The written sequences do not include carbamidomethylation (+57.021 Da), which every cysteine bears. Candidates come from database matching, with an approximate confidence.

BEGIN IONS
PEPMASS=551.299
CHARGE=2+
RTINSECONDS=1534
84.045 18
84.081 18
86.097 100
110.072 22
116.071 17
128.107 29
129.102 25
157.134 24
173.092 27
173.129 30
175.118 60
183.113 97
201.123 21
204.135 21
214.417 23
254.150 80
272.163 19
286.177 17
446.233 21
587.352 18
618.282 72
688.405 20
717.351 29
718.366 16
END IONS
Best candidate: VTALVGDNGAGK (0.99)
Mods: none
Elemental formula: C46H80N14O17
Theoretical neutral mass: 1100.5826 Da
Intensity explained: 70%
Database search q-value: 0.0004
Stretches of unproven order: V1-T2, G6-D7, N8-A10, G11-K12
Fragment matches: 86.097 L/I immonium, 183.113 b2-H2O, 254.150 b3-H2O, 618.282 y7, 173.129 a2, 717.351 y8, 173.092 internal TA, 129.102 y1-H2O, 204.135 y2, 446.233 y5, 201.123 b2, 272.163 b3, 84.081 K-NH3 immonium, 286.177 internal TAL

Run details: Sample organism: Microbacterium sp. LEw-1055. Experimental condition: strain: Viu22. Digest: trypsin. Measured on Q Exactive HF.